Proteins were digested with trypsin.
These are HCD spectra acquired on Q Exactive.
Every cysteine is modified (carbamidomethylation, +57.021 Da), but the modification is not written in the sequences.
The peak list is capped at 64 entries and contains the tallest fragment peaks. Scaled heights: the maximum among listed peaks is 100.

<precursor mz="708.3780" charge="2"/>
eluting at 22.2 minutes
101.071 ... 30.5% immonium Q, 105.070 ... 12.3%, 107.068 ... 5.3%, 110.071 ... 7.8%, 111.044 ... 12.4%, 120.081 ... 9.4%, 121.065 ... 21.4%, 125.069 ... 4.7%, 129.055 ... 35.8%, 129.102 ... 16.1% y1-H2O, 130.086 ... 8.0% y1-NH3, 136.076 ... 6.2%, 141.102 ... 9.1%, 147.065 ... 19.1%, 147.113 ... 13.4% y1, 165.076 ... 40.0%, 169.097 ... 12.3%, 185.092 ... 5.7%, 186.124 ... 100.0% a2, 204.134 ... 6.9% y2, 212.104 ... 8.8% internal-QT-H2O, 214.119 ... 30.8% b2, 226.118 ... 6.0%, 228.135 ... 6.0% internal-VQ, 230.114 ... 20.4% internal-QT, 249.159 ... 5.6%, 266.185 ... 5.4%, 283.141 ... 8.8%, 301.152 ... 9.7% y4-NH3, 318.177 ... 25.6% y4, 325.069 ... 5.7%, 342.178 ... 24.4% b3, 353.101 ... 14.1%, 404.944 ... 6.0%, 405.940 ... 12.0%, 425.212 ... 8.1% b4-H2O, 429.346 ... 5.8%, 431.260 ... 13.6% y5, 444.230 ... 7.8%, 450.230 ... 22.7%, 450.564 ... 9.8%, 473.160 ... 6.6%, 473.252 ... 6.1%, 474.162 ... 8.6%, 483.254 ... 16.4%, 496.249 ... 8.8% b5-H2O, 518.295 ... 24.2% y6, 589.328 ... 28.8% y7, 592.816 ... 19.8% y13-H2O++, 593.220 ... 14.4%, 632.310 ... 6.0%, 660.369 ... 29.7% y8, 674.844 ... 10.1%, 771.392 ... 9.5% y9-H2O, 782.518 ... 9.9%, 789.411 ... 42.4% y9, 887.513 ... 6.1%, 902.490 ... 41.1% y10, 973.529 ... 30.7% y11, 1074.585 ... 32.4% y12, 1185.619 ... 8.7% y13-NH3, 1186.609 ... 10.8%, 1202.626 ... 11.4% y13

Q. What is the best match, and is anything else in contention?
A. NVQTALEAASLGGGK, confident, 99%

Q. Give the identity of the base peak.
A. The identity of the m/z 186.124 peak is a2: the first 2 residues (NV), charge 1+, minus CO.

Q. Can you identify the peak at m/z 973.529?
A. At m/z 973.529 the ion is y11, which denotes the last 11 residues (ALEAASLGGGK), charge 1+.

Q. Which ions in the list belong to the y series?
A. y1, y2, y4, y5, y6, y7, y8, y9, y10, y11, y12 and y13.